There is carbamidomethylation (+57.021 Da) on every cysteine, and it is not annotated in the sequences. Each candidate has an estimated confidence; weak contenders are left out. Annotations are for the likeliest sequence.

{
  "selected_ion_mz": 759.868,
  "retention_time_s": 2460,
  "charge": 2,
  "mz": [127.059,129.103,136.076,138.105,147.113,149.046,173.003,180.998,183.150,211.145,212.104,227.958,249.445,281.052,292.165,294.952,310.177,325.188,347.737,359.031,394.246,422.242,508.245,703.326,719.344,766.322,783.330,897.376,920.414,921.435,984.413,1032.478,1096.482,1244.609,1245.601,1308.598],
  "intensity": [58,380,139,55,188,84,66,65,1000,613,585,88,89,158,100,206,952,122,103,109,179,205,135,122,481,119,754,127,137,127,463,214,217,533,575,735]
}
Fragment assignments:
129.103	y1-H2O+
136.076	immonium Y
147.113	y1+
183.150	a2+
211.145	b2+
212.104	int. PN
292.165	y2-H2O+
310.177	y2+
325.188	int. PNL
394.246	a4+
422.242	b4+
508.245	y4-CH4SO+
703.326	y12++
783.330	y6+
897.376	y7+
920.414	y8-CH4SO+
984.413	y8+
1308.598	y11+
Likeliest peptide: LPPNLSNPNM(ox)DYK (99%)
Modifications: oxidation on M10
Monoisotopic mass: 1517.7184 Da
Intensity explained: 67%
Cleavages seen: 8 of 12
Protein's organism: Homo sapiens
Neutral mass: 1517.721 Da
Order taken from the database: P3-N4, P8-D11

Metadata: Organism of origin: Homo sapiens. The protein sample was treated with trypsin for digestion. Ions fragmented via HCD.